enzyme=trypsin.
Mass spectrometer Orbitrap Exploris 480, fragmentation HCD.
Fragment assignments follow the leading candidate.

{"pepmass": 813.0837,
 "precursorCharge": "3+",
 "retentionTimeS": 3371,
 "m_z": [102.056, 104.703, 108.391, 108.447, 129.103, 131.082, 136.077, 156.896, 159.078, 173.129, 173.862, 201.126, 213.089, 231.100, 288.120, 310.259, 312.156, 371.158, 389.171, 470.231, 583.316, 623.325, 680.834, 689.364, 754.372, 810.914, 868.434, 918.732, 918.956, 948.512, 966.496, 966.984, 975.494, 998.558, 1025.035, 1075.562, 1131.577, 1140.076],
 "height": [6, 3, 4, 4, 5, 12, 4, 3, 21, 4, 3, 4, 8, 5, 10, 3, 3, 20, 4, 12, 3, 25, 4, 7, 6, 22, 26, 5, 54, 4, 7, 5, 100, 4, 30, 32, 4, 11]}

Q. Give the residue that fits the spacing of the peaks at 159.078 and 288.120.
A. Spacing 129.042 -> glutamate (E), residue mass 129.043.

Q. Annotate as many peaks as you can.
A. y6 (689.36), y10 2+ (623.33), y11 2+ +D (680.83), y12 2+ +F (754.37), y13 2+ +L (810.91), y14 2+ +D (868.43), y15 2+ +T (918.96), y16 2+ +L (975.49), y17 2+ +V (1025.04), y18 2+ +T (1075.56), y19 2+ +E (1140.08), b2 +SA (159.08), b3 +E (288.12), b4 +T (389.17), y16-H2O 2+ (966.50), y16-NH3 2+ (966.98), y19-NH3 2+ (1131.58), b4-H2O (371.16), b5-H2O (470.23), b6-H2O (583.32), a2 (131.08), internal TV-CO (173.13), internal TV (201.13), internal ET-H2O (213.09), internal ET (231.10), imm E (102.06)

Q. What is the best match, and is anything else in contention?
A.
1. SAETVLTDLFDWVRDNEASLR	probable, 90%

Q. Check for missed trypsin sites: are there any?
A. 1: after R14.

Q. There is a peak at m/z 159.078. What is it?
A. m/z 159.078 represents b2, namely the first 2 residues (SA), charge 1+.